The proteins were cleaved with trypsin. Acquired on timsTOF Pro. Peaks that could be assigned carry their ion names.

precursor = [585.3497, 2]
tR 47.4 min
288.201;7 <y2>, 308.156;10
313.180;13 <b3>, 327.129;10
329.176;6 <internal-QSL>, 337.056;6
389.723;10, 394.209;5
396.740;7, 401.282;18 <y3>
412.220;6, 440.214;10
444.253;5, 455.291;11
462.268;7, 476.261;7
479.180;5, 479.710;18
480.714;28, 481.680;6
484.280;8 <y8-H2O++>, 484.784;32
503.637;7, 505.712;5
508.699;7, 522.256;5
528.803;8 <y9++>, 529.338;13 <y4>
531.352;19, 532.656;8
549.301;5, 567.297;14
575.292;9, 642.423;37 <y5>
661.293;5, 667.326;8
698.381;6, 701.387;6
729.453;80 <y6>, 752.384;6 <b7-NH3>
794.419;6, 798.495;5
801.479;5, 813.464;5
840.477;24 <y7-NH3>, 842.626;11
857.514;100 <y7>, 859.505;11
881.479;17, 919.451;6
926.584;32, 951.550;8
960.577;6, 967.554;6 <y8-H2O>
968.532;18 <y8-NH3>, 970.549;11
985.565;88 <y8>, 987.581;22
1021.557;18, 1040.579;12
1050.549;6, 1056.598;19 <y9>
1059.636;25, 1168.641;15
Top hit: LAQQSLQLLR
Confidence: 99%
Chemical formula: C51H92N16O15
Error: -6.8 ppm
Intensity explained: 47%
Backbone bonds with an ion: 8 of 9
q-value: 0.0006
Measured neutral mass: 1168.685 Da
Stretches of unproven order: L9-R10